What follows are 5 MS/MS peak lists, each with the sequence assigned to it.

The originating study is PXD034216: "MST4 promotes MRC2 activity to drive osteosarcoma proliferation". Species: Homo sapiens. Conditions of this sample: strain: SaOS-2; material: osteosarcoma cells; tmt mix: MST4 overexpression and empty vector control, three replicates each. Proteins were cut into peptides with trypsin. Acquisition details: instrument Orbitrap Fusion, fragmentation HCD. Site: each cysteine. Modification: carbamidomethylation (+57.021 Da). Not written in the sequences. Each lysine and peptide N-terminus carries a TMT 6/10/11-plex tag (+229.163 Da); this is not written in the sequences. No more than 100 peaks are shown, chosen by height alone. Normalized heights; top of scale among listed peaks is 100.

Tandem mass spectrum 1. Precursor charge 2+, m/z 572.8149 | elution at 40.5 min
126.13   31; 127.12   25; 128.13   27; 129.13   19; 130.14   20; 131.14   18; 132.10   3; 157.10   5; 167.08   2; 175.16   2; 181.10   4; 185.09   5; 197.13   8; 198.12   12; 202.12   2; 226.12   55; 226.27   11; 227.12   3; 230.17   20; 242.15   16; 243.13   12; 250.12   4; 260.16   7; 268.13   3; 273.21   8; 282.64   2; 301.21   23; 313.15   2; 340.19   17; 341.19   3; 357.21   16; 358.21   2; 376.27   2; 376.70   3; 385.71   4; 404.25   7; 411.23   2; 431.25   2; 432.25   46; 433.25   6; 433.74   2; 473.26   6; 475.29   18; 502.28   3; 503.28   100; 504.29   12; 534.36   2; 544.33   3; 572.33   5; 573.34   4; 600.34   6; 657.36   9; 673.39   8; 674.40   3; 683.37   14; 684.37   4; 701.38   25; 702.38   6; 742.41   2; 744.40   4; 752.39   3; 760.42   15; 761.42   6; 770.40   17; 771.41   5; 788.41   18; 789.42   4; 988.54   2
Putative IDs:
  AMAPTSPQI (99%)
Mods: only the fixed ones
Theoretical neutral mass: 1143.6161 Da
Mass error: -0.7 ppm
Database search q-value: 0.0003
Measured neutral mass: 1143.615 Da
Residues whose order the peaks leave open: none
Marked peaks: reporter = 126.13, reporter = 127.12, reporter = 128.13, reporter = 129.13, reporter = 130.14, reporter = 131.14, y1 = 132.10, int SP-CO = 157.10, int SP-H2O = 167.08, int SP = 185.09, int PQ-CO = 198.12, int PQ = 226.12, int PQ M+1 = 227.12, intact tag = 230.17, y2-H2O = 242.15, y2-NH3 = 243.13, y2 = 260.16, a1 = 273.21, b1 = 301.21, int SPQ = 313.15, y3-NH3 = 340.19, y3-NH3 M+1 = 341.19, y3 = 357.21, y3 M+1 = 358.21, a2 = 404.25, b2 = 432.25, b2 M+1 = 433.25, a3 = 475.29, b3 = 503.28, b3 M+1 = 504.29, b4 = 600.34, a5 = 673.39, b5-H2O = 683.37, b5-H2O M+1 = 684.37, b5 = 701.38, b5 M+1 = 702.38, a6 = 760.42, a6 M+1 = 761.42, b6-H2O = 770.40, b6-H2O M+1 = 771.41, b6 = 788.41, b6 M+1 = 789.42

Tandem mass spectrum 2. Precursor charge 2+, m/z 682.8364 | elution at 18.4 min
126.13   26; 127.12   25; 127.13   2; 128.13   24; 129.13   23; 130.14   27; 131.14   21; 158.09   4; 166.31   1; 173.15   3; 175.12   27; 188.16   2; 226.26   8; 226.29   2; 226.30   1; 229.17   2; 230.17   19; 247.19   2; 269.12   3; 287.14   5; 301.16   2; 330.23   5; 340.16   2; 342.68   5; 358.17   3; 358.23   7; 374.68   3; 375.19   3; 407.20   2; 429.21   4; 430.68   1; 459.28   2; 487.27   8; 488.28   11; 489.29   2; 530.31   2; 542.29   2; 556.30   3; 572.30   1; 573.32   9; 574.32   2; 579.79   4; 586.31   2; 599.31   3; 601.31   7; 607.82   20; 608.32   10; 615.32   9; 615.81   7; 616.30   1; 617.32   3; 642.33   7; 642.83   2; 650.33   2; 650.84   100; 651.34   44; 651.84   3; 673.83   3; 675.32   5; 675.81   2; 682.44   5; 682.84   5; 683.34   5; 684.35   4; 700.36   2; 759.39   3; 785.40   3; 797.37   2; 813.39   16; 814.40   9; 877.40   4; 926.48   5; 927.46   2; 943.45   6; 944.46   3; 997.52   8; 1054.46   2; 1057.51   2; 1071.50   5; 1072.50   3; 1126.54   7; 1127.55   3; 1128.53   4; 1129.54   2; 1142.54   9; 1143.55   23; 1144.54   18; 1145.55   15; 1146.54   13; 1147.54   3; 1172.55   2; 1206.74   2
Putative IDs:
  QENM(ox)ELAER (99%)
Mods: oxidation on M4
Theoretical neutral mass: 1363.6605 Da
Mass error: -1.6 ppm
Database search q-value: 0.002
Measured neutral mass: 1363.658 Da
Residues whose order the peaks leave open: A7-E8
Marked peaks: reporter = 126.13, reporter = 127.12, reporter = 127.13, reporter = 128.13, reporter = 129.13, reporter = 130.14, reporter = 131.14, y1-NH3 = 158.09, y1 = 175.12, intact tag = 230.17, y2-NH3 = 287.14, a1 = 330.23, y3-NH3 = 358.17, b1 = 358.23, y3 = 375.19, a2 = 459.28, b2 = 487.27, y4 = 488.28, a3 = 573.32, a3 M+1 = 574.32, y5-H2O = 599.31, b3 = 601.31, y5 = 617.32, precursor-CH4SO++ = 650.84, precursor-CH4SO++ M+1 = 651.34, precursor-CH4SO++ M+2 = 651.84, precursor-H2O++ = 673.83, precursor++ = 682.84, precursor++ M+1 = 683.34, b4-CH4SO = 684.35, y6-CH4SO = 700.36, b5-CH4SO = 813.39, b5-CH4SO M+1 = 814.40, b5 = 877.40, b6-CH4SO = 926.48, y8-CH4SO = 943.45, y8-CH4SO M+1 = 944.46, b8-H2O = 1172.55

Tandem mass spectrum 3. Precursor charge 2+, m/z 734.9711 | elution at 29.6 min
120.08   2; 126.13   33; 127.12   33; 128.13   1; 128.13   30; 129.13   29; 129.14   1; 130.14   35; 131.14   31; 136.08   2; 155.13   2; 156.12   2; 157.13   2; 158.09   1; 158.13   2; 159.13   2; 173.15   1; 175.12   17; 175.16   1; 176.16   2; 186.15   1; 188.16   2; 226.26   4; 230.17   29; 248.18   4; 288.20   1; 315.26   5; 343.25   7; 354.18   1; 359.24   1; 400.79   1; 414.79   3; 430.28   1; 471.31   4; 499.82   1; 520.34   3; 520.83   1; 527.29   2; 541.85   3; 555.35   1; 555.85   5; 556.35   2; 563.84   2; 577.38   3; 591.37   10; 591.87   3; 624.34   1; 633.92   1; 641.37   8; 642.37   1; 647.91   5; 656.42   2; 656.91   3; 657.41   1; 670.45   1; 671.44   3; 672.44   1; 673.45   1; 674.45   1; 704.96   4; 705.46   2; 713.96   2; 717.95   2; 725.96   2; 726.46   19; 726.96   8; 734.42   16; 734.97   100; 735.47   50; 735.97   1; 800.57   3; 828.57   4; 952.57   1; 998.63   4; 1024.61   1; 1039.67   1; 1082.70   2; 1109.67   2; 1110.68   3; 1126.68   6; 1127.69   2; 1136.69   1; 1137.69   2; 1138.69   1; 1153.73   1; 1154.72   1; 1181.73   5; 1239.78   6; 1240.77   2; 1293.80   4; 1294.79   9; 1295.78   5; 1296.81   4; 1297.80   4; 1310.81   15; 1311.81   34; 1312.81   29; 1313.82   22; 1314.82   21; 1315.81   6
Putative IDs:
  LQKPNAAIR (99%)
Mods: only the fixed ones
Theoretical neutral mass: 1467.9291 Da
Mass error: -1.0 ppm
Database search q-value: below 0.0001
Measured neutral mass: 1467.928 Da
Residues whose order the peaks leave open: P4-N5
Marked peaks: reporter = 126.13, reporter = 127.12, reporter = 128.13, reporter = 128.13, reporter = 129.13, reporter = 129.14, reporter = 130.14, reporter = 131.14, y1-NH3 = 158.09, y1 = 175.12, intact tag = 230.17, y2 = 288.20, a1 = 315.26, b1 = 343.25, int PNAA = 354.18, y3 = 359.24, y4 = 430.28, b2 = 471.31, y7++ = 499.82, b5++ = 520.34, y5-NH3 = 527.29, b6++ = 555.85, b6++ M+1 = 556.35, y8++ = 563.84, b7++ = 591.37, b7++ M+1 = 591.87, y6-NH3 = 624.34, y6 = 641.37, y6 M+1 = 642.37, b8++ = 647.91, precursor-H2O++ = 725.96, precursor-NH3++ = 726.46, precursor-NH3++ M+1 = 726.96, precursor++ = 734.97, precursor++ M+1 = 735.47, precursor++ M+2 = 735.97, a3 = 800.57, b3 = 828.57, y7 = 998.63, b5 = 1039.67, y8-NH3 = 1109.67, b6 = 1110.68, y8 = 1126.68, y8 M+1 = 1127.69, b7 = 1181.73

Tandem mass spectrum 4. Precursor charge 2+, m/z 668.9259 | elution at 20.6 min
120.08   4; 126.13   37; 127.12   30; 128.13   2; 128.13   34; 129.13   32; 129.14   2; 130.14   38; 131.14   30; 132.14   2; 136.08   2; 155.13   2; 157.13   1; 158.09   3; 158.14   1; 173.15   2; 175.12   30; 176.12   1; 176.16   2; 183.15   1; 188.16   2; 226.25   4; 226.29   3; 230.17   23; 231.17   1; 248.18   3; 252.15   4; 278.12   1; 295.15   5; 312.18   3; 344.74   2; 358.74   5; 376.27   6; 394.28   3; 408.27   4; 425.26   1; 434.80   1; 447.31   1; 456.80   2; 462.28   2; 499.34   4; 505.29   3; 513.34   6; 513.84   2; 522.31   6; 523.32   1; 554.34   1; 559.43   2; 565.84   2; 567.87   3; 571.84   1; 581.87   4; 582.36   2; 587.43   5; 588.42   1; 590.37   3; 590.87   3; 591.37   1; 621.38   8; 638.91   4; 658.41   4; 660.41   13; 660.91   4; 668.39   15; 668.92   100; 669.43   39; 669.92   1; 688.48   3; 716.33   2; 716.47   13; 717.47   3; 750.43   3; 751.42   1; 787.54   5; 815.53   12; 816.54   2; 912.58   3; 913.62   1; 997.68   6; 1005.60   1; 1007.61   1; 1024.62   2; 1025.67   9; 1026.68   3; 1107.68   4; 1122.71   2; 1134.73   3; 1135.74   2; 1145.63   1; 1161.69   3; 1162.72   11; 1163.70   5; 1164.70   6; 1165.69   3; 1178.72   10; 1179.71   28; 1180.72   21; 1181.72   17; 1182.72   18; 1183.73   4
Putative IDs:
  KEVPIHR (99%)
Mods: only the fixed ones
Theoretical neutral mass: 1335.8392 Da
Mass error: -1.5 ppm
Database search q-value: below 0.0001
Measured neutral mass: 1335.837 Da
Residues whose order the peaks leave open: none
Marked peaks: reporter = 126.13, reporter = 127.12, reporter = 128.13, reporter = 128.13, reporter = 129.13, reporter = 129.14, reporter = 130.14, reporter = 131.14, reporter M+1 = 132.14, y1-NH3 = 158.09, y1 = 175.12, y1 M+1 = 176.12, intact tag = 230.17, intact tag M+1 = 231.17, y2-NH3 = 295.15, y2 = 312.18, y3 = 425.26, b4++ = 456.80, y4-NH3 = 505.29, b5++ = 513.34, b5++ M+1 = 513.84, y4 = 522.31, y4 M+1 = 523.32, a1 = 559.43, b6++ = 581.87, b6++ M+1 = 582.36, b1 = 587.43, y5 = 621.38, precursor-NH3++ = 660.41, precursor-NH3++ M+1 = 660.91, precursor++ = 668.92, precursor++ M+1 = 669.43, a2 = 688.48, b2 = 716.47, b2 M+1 = 717.47, y6 = 750.43, a3 = 787.54, b3 = 815.53, b3 M+1 = 816.54, b4 = 912.58, a5 = 997.68, b5 = 1025.67, b5 M+1 = 1026.68, a6 = 1134.73, a6 M+1 = 1135.74, b6 = 1162.72

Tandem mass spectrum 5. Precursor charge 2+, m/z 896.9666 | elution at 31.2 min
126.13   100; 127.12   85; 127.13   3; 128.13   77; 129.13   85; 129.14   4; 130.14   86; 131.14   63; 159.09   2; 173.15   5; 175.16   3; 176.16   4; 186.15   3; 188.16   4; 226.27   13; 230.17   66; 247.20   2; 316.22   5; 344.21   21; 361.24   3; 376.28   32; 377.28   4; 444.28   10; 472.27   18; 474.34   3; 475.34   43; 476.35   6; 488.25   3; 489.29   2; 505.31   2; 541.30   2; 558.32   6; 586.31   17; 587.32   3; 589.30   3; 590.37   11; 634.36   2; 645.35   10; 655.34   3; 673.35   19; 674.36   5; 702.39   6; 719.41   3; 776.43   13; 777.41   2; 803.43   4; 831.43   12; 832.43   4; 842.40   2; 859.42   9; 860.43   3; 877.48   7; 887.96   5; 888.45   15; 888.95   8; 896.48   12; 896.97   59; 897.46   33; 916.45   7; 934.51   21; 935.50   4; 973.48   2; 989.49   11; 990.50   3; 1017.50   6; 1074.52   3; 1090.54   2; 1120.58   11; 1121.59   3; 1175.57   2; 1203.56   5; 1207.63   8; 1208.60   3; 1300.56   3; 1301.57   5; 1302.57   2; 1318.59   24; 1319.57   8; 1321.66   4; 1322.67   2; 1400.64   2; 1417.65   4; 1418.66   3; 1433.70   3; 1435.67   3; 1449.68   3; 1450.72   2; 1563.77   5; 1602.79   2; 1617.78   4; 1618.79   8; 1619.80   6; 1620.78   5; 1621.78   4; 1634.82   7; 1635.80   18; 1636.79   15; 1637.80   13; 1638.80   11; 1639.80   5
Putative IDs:
  NQNSWGTGEDVK (99%)
Mods: only the fixed ones
Theoretical neutral mass: 1791.9157 Da
Mass error: +1.6 ppm
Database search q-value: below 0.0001
Measured neutral mass: 1791.919 Da
Residues whose order the peaks leave open: none
Marked peaks: reporter = 126.13, reporter = 127.12, reporter = 127.13, reporter = 128.13, reporter = 129.13, reporter = 129.14, reporter = 130.14, reporter = 131.14, Imm-W = 159.09, intact tag = 230.17, a1 = 316.22, b1 = 344.21, y1 = 376.28, y1 M+1 = 377.28, a2 = 444.28, b2 = 472.27, y2 = 475.34, y2 M+1 = 476.35, a3 = 558.32, b3 = 586.31, b3 M+1 = 587.32, y3 = 590.37, a4 = 645.35, b4-H2O = 655.34, b4 = 673.35, y4-NH3 = 702.39, y4 = 719.41, y5 = 776.43, a5 = 831.43, a5 M+1 = 832.43, b5-NH3 = 842.40, b5 = 859.42, y6 = 877.48, precursor-H2O++ = 887.96, precursor-NH3++ = 888.45, precursor-NH3++ M+1 = 888.95, precursor++ = 896.97, precursor++ M+1 = 897.46, b6 = 916.45, y7 = 934.51, y7 M+1 = 935.50, a7 = 989.49, a7 M+1 = 990.50, b7 = 1017.50, b8 = 1074.52, y8 = 1120.58, y8 M+1 = 1121.59, a9 = 1175.57, b9 = 1203.56, y9 = 1207.63, b10-H2O = 1300.56, b10-NH3 = 1301.57, b10-NH3 M+1 = 1302.57, b10 = 1318.59, y10 = 1321.66, y10 M+1 = 1322.67, b11-NH3 = 1400.64, b11 = 1417.65, b11 M+1 = 1418.66